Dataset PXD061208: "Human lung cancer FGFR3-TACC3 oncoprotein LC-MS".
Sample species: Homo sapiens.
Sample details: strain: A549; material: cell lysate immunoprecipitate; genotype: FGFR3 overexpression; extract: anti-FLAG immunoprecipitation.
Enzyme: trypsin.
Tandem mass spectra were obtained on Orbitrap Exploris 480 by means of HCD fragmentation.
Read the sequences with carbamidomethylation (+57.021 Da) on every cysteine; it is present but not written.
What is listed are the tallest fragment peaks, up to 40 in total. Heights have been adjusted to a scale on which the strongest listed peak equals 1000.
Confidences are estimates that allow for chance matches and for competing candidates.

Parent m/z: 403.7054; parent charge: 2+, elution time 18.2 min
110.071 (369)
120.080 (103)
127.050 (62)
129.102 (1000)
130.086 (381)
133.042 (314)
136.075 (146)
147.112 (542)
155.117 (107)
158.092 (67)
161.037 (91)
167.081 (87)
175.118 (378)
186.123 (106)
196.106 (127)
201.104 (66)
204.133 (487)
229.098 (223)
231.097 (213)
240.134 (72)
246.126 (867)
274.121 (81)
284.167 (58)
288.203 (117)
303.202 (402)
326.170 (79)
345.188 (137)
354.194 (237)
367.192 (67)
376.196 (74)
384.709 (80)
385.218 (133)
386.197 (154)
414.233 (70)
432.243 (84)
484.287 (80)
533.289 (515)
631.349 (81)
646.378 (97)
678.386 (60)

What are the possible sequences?
  CLTEVGK 99%

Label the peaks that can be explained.
y(1)-H2O at 129.102; y(1)-NH3 at 130.086; a(1) at 133.042; y(1) at 147.112; y(2)-H2O at 186.123; y(2) at 204.133; internal TE at 231.097; a(2) at 246.126; b(2) at 274.121; y(3) at 303.202; y(4)-H2O at 414.233; y(4) at 432.243; y(5) at 533.289; y(6) at 646.378

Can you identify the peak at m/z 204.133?
That peak, m/z 204.133, is y(2): the last 2 residues (GK), charge 1+.

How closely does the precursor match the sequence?
The calculated m/z comes out at 403.7075, for an error of -5.1 ppm.

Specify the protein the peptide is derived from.
U3 small nucleolar ribonucleoprotein protein MPP10 (MPHOSPH10, O00566), residues 14 to 20.

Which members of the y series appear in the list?
y1, y2, y3, y4, y5 and y6.